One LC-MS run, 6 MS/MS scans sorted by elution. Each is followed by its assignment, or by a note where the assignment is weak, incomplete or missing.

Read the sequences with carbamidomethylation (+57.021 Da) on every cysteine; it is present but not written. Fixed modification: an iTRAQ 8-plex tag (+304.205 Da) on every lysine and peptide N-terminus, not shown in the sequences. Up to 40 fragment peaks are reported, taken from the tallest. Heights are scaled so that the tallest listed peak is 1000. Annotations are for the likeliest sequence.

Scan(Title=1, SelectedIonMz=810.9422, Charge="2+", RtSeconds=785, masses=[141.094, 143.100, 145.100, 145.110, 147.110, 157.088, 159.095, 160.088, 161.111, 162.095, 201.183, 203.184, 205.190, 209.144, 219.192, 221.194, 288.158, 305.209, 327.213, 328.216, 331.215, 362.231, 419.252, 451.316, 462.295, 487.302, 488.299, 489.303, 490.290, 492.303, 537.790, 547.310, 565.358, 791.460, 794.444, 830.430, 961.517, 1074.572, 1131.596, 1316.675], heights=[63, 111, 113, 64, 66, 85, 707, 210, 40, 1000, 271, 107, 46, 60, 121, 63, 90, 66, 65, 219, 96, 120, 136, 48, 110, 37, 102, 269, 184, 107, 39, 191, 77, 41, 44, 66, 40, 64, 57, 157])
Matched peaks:
  451.316 y1 +K
  565.358 y3 +GG
  791.460 y5 +PE
  961.517 y7 +P[+15.9949]G
  1074.572 y8 +P[+15.9949]
  537.790 y8 2+
  1131.596 y9 +G
  362.231 b1 +G
  419.252 b2 +G
  490.290 b3 +A
  547.310 b4 +G
  830.430 b7 +P[+15.9949]P[+15.9949]G
  462.295 a3
  305.209 whole tag
Sequence: GGAGP[+15.9949]P[+15.9949]GPEGGK
Assignment confidence: 75%
Neutral mass: 1619.870 Da

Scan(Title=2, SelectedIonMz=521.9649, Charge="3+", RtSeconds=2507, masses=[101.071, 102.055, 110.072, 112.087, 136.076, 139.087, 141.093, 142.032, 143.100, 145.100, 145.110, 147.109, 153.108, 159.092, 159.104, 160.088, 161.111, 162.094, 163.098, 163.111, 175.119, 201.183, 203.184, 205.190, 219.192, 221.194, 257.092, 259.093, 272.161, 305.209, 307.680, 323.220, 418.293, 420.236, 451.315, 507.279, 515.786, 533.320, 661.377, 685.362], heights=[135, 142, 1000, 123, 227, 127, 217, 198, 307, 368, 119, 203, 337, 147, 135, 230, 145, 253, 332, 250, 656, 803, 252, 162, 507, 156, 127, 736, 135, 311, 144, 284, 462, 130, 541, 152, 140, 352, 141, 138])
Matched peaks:
  175.119 y1 +R
  515.786 y8 2+
  418.293 b1 +I
  533.320 b2 +D
  661.377 b3 +Q
  685.362 y5-NH3
  101.071 imm Q
  102.055 imm E
  112.087 imm R-NH3
  305.209 whole tag
Sequence: IDQTVEELRR as its M+1 isotope
Assignment confidence: 60%
Neutral mass: 1562.873 Da (M+1 peak)

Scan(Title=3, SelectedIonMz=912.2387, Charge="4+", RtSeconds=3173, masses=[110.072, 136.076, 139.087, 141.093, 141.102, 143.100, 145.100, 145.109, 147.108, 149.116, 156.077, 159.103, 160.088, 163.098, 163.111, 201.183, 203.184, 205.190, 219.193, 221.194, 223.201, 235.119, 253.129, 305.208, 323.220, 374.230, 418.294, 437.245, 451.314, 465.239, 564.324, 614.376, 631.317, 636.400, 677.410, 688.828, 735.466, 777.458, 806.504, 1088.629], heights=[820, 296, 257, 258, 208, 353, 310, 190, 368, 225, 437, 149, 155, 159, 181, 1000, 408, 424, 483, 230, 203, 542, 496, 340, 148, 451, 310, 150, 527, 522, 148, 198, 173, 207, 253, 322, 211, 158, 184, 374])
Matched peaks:
  451.314 y1 +K
  614.376 y2 +Y
  1088.629 y6
  465.239 b1 +C
  631.317 b8 2+
  688.828 b9 2+ +N[+0.9840]
  437.245 a1
  136.076 imm Y
  305.208 whole tag
Sequence: CPFPSRPDN[+0.9840]GFVNYPAKPTLYYK as its M+1 isotope
Assignment confidence: 90%
Share of listed intensity explained: 23%
Backbone bonds with an ion: 6 of 22
Neutral mass: 3644.926 Da (M+1 peak)

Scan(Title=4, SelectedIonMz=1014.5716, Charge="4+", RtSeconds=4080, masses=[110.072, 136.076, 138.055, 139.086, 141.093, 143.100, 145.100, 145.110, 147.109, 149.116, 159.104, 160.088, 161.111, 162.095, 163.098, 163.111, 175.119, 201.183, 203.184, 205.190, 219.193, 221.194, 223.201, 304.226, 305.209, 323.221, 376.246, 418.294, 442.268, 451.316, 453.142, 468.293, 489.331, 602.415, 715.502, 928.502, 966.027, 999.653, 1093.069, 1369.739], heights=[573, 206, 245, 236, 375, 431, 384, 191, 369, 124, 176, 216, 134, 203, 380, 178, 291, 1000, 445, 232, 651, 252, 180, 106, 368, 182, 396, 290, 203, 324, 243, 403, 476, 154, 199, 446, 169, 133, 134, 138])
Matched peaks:
  175.119 y1 +R
  468.293 y4 +PPV
  999.653 y6 +VK
  418.294 b1 +I
  489.331 b2 +A
  602.415 b3 +I
  715.502 b4 +L
  110.072 imm H
  136.076 imm Y
  305.209 whole tag
Sequence: IAILHENFTTVKPEDAYEDFIVKPPVR as its M+1 isotope
Assignment confidence: 75%
Next best: IAILHEN[+0.9840]FTTVKPEDAYEDFIVKPPVR (15%)
Neutral mass: 4054.257 Da (M+1 peak)

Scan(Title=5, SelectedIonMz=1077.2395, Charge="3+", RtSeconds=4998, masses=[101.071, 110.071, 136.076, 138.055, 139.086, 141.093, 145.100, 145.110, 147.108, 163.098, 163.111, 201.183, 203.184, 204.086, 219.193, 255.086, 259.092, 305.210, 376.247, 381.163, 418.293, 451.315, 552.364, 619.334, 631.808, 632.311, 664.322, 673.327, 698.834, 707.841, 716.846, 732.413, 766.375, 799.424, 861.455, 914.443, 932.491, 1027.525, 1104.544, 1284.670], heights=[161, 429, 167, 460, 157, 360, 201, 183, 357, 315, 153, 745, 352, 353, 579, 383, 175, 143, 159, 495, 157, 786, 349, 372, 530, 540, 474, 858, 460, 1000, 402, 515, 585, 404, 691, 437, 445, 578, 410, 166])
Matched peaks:
  451.315 y1 +K
  552.364 y2 +T
  799.424 y4 +SC
  914.443 y5 +D
  1027.525 y6 +L
  1284.670 y9 +GSL
  376.247 b1 +A
  619.334 b3 +QD
  732.413 b4 +I
  861.455 b5 +E
  932.491 b6 +A
  1104.544 b8 +GD
  101.071 imm Q
  305.210 whole tag
Sequence: AQDIEAGDGTTSVVIIAGSLLDSCTK
Assignment confidence: 90%
Mass error: -1.3 ppm
Share of listed intensity explained: 34%
Backbone bonds with an ion: 12 of 25
Neutral mass: 3228.697 Da

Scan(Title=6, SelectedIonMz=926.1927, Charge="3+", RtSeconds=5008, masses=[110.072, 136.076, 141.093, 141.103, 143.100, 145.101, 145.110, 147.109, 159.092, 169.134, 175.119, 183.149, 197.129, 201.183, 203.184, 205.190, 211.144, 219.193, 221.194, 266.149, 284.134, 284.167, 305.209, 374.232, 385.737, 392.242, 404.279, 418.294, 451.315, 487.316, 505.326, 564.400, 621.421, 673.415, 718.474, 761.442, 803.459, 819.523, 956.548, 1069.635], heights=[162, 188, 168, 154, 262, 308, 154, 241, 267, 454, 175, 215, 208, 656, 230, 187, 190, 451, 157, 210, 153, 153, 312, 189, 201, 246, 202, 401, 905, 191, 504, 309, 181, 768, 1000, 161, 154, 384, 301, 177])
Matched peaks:
  451.315 y1 +K
  564.400 y2 +L
  621.421 y3 +G
  718.474 y4 +P
  819.523 y5 +T
  392.242 b1 +S
  505.326 b2 +L
  673.415 b4 +PA
  956.548 b6 +PW
  1069.635 b7 +L
  487.316 b2-H2O
  169.134 internal PV-CO
  183.149 internal LP-CO
  197.129 internal PV
  211.144 internal LP
  266.149 internal PAP
  159.092 imm W
  305.209 whole tag
Sequence: SLPAPWLSM[+15.9949]APVSWITPGLK as its M+1 isotope
Assignment confidence: 70%
Next best: SLPAPWLSMAP[+15.9949]VSWITPGLK as its M+1 isotope (20%); SLPAPWLSMAPVSW[+15.9949]ITPGLK as its M+1 isotope (5%)
Neutral mass: 2775.556 Da (M+1 peak)

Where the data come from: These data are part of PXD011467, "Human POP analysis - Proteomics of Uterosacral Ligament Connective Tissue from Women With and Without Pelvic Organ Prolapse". The material is from Homo sapiens. Peptides were generated by digestion with trypsin. The instrument in this experiment was Q Exactive.